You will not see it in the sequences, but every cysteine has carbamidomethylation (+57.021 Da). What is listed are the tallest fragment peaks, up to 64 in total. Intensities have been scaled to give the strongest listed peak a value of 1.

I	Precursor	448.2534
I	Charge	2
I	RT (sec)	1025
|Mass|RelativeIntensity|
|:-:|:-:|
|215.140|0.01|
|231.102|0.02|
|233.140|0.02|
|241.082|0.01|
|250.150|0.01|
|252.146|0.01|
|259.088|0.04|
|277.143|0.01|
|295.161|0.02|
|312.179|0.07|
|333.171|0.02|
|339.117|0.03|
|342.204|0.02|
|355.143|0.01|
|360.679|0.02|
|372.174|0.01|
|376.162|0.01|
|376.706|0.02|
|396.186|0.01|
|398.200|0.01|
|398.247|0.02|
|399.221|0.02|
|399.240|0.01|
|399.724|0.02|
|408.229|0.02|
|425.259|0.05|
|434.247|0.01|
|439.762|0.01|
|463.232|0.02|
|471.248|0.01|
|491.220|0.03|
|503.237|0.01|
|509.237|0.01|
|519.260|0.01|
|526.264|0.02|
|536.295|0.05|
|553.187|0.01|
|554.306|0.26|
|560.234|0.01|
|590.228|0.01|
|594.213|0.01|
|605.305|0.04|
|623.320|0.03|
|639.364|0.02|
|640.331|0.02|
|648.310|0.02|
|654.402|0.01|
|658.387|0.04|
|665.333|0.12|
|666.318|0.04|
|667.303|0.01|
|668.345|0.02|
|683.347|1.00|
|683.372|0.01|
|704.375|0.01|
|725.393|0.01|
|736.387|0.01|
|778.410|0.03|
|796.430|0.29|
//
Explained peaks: 312.179 y2+ +HR, 425.259 y3+ +I, 554.306 y4+ +E, 683.347 y5+ +E, 796.430 y6+ +I, 342.204 b3+ +VIE, 471.248 b4+ +E, 536.295 y4-H2O+, 665.333 y5-H2O+, 666.318 y5-NH3+, 333.171 y5-H2O++, 509.237 int EEIH
Peptide call: VIEEIHR (prob. 99%)
Mods: none; Formula: C39H66N12O12; Monoisotopic mass: 894.4923 Da; Intensity explained: 71%; Protein: Fructose-1,6-bisphosphate aldolase (CCNA_03360, A0A0H3CBD8); Species: Caulobacter vibrioides; Specificity: one end was not made by the enzyme

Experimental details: Organism of origin: Caulobacter vibrioides NA1000. The digesting enzyme was trypsin. The mass spectrometer was timsTOF Pro.